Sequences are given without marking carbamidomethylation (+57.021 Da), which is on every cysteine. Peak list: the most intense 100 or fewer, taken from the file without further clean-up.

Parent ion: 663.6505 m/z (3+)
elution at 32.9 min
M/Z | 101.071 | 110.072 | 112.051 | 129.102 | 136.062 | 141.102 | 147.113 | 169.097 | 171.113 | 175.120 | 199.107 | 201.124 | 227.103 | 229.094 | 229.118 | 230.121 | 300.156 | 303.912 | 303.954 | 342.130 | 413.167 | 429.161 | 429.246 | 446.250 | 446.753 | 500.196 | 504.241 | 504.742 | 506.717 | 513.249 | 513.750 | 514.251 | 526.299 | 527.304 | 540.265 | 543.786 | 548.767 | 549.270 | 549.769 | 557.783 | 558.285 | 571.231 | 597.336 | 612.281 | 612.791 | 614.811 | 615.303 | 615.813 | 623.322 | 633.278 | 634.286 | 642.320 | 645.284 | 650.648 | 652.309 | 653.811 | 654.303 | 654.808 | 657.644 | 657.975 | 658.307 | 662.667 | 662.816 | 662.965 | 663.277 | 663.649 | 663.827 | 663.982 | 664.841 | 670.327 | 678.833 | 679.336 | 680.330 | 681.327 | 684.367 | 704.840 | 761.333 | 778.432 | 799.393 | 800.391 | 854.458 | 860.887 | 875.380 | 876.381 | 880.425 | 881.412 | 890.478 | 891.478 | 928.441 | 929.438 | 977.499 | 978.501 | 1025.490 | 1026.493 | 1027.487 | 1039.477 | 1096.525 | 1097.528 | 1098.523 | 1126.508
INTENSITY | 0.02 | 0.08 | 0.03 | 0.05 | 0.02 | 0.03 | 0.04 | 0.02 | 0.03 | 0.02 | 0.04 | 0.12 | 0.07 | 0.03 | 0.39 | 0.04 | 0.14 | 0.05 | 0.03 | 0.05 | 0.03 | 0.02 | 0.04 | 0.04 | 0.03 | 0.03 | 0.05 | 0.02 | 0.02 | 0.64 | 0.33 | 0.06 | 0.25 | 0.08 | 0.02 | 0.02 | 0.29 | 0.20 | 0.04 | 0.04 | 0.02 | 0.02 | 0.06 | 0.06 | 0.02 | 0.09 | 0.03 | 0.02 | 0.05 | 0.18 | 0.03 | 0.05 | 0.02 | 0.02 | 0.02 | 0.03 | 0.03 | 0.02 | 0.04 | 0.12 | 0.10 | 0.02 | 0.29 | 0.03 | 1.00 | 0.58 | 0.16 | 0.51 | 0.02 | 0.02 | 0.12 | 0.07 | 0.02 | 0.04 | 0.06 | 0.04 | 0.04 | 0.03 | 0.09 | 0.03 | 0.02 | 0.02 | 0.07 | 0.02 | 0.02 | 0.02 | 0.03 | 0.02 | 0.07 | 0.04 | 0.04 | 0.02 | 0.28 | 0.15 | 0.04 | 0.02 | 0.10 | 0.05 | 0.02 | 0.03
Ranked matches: {"LRQEIYSSHNQPSCGGR": "strong, 90%"}
Calculated mass: 1987.9283 Da
Precursor mass error: +0.7 ppm
Matched intensity: 26%
Bonds covered: 6 of 16
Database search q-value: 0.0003
Source protein: Protein POF1B (Pof1b, Q8K4L4)
Organism: Mus musculus
Stretches of unproven order: L1-S7, P12-G16
Identified fragments: y1 at 175.120, y6 at 633.278, y7 at 761.333, y8 at 875.380, y9 2+ at 506.717, b7 at 890.478, b8 at 977.499, b9 2+ at 557.783, b10 2+ at 614.811, b11 2+ at 678.833, b11-NH3 2+ at 670.327, prec-H2O 3+ at 657.644, prec-NH3 3+ at 657.975, prec 3+ at 663.649, immonium Q at 101.071, immonium H at 110.072, b9 2+ iso1 at 558.285, y6 iso1 at 634.286, prec-NH3 3+ iso1 at 658.307, prec 3+ iso1 at 663.982, b11 2+ iso1 at 679.336, y8 iso1 at 876.381, b7 iso1 at 891.478, b8 iso1 at 978.501
Probable second peptide in the scan: VEAPEDSAPPGQK [z=2] - y1 at 147.113, b2 at 229.118, b3 at 300.156, y4 at 429.246, y5 at 526.299, y6 at 597.336, y7 at 684.367, y8 at 799.393, y9 at 928.441, y10 at 1025.490, y11 at 1096.525

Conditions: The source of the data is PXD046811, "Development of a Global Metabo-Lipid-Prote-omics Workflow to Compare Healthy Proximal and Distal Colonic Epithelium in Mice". The sample was sourced from Mus musculus. Recorded for this sample: genotype: wild type; health: healthy. Proteolysis was carried out with trypsin. The mass spectrometer used was Q Exactive HF-X, with HCD as the fragmentation method.